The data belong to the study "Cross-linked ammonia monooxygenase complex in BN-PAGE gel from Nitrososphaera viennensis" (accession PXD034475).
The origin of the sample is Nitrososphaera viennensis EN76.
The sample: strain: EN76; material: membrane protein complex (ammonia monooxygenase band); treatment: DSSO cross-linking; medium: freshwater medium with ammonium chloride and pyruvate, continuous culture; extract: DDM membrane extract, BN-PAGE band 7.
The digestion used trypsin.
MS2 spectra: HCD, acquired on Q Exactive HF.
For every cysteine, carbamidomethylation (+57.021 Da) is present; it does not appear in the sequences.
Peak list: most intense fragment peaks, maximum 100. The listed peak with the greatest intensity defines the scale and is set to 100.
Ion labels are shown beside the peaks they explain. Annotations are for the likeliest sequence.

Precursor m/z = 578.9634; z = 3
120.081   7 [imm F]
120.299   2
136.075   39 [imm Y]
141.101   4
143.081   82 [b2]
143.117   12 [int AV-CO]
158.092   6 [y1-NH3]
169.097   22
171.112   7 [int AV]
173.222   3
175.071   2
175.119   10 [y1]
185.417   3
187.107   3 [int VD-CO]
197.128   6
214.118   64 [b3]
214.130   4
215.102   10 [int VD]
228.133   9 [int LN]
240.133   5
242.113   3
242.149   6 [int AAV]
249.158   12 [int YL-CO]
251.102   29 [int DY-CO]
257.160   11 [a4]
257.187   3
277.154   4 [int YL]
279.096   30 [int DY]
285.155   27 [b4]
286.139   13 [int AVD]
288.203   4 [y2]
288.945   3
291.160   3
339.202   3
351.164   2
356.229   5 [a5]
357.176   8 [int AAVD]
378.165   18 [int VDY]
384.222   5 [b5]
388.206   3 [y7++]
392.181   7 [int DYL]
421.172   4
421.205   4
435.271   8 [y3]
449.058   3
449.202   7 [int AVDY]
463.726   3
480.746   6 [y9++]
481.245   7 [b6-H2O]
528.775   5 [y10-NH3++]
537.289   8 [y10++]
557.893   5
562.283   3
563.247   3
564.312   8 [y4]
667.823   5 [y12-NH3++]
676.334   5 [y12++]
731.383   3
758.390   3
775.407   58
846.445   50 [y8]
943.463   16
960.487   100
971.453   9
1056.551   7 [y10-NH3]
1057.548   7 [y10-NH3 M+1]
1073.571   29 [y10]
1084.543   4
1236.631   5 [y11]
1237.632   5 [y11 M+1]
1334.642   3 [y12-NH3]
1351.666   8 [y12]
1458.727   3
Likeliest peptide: AAAAVDYLNAGT[-18.0106]AEFLR [0.85] or another sequence or form [0.15]
PTMs: dehydration on T12
Share of listed intensity explained: 68%
Cleavages seen: 13 of 16
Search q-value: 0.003
Residues whose order the peaks leave open: G11-A13